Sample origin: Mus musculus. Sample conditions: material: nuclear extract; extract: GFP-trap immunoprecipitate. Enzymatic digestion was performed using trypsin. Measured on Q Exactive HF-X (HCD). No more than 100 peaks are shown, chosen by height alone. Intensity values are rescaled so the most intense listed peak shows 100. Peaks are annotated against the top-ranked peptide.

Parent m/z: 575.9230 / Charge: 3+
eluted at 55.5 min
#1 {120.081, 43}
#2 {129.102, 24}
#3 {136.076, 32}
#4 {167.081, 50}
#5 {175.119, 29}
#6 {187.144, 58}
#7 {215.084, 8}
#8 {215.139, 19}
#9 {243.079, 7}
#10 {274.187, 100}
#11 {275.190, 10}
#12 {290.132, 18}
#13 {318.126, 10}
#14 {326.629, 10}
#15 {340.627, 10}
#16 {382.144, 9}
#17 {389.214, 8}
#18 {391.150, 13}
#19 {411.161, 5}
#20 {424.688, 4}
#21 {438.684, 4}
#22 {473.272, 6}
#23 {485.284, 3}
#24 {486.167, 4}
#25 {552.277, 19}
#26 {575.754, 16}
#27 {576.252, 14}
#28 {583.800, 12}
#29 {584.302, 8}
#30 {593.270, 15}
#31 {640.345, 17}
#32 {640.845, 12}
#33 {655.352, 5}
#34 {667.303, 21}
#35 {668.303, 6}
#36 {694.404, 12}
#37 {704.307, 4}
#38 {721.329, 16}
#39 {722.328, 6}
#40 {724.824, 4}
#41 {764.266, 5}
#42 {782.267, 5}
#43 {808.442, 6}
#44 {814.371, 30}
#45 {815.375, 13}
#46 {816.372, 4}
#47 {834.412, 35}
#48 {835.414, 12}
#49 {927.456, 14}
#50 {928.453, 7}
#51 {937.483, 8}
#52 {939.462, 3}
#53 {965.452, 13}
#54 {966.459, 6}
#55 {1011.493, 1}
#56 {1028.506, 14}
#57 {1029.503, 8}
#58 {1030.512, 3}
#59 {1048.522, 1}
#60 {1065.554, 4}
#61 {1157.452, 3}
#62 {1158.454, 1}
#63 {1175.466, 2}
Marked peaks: Imm-F (120.081), Imm-Y (136.076), y1+ (175.119), int. TL-CO (187.144), int. TL (215.139), b2-NH3+ (243.079), y2+ (274.187), y2+ iso1 (275.190), b6-H2O++ (340.627), y3+ (389.214), b7-H2O++ (391.150), int. DGHT (411.161), b4-H2O+ (486.167), y4+ (552.277), y5+ (667.303), y5+ iso1 (668.303), y12-H2O++ (724.824), y6+ (814.371), y6+ iso1 (815.375), y6+ iso2 (816.372), y7+ (927.456), y7+ iso1 (928.453), y8+ (1028.506), y8+ iso1 (1029.503), y8+ iso2 (1030.512), b10-NH3+ (1157.452), b10-NH3+ iso1 (1158.454)
Putative peptide: QMEDGHTLFDYDVR
Conf.: very strong, 99%
PTMs: none
Molecular formula: C74H108N20O26S
Protein: E3 ubiquitin-protein ligase UHRF1 (Uhrf1, Q8VDF2)
Neutral mass: 1724.747 Da
Order taken from the database: Q1-H6